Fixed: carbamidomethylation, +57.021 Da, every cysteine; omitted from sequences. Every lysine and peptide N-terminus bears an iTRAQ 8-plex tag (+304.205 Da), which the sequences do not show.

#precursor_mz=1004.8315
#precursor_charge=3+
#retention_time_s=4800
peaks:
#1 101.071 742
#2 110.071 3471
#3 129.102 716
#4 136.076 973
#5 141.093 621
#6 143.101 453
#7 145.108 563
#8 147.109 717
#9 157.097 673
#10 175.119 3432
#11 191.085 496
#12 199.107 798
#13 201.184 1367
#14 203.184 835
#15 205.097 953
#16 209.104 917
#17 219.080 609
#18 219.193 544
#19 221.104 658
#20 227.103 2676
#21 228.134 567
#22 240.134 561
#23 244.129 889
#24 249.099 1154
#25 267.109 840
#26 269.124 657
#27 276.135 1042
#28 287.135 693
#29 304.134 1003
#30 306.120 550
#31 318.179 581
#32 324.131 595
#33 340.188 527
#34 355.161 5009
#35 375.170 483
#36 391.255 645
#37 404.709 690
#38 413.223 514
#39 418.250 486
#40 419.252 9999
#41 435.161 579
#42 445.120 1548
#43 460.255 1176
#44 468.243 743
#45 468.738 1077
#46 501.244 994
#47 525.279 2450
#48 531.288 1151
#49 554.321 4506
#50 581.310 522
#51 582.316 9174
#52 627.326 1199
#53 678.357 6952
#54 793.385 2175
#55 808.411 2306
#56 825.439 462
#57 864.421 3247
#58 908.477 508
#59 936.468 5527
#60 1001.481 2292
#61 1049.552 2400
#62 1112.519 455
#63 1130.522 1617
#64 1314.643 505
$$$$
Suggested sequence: NYPEQLFGAAGVM(+15.99)AIEHADFAGVER, 99%
Molecular formula: C127[13C]7H202N35[15N]O41S
Theoretical neutral mass: 3011.4754 Da
Precursor error: -0.9 ppm
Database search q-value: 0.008
Neutral mass: 3011.473 Da
Specificity: one end was not made by the enzyme
Order not shown by the fragments: P3-E4, F7-M13, A14-I15, G22-E24
Fragment annotation: {"101.07": "imm Q", "110.07": "imm H", "129.10": "GV-CO internal", "136.08": "imm Y", "157.10": "GV internal", "175.12": "y1", "191.09": "M(+15.99)A-CO internal", "199.11": "PE-CO internal", "205.10": "FG internal", "209.10": "HA internal", "219.08": "M(+15.99)A internal", "227.10": "PE internal", "228.13": "AGV internal", "249.10": "EH-H2O internal", "267.11": "EH internal", "276.14": "FGA internal", "287.14": "y2-NH3", "304.13": "GVM(+15.99) internal", "318.18": "LFG internal", "324.13": "HAD internal", "355.16": "PEQ internal", "375.17": "AGVM(+15.99) internal", "419.25": "b1", "460.26": "y4", "468.24": "PEQL internal", "501.24": "y9++", "531.29": "y5", "554.32": "a2", "582.32": "b2", "678.36": "y6", "793.39": "y7", "808.41": "b4", "864.42": "y8", "908.48": "a5", "936.47": "b5", "1001.48": "y9", "1049.55": "b6", "1112.52": "y10-H2O", "1130.52": "y10", "1314.64": "y12"}

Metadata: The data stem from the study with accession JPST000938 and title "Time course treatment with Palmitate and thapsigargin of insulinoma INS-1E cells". Sample from Rattus rattus. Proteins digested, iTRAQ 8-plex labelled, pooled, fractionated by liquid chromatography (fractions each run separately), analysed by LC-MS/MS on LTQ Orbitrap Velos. Sample conditions: material: INS-1E insulinoma cells; strain: INS-1E. Enzyme used for proteolysis: trypsin. Spectra were acquired by HCD fragmentation; the instrument was LTQ Orbitrap Velos.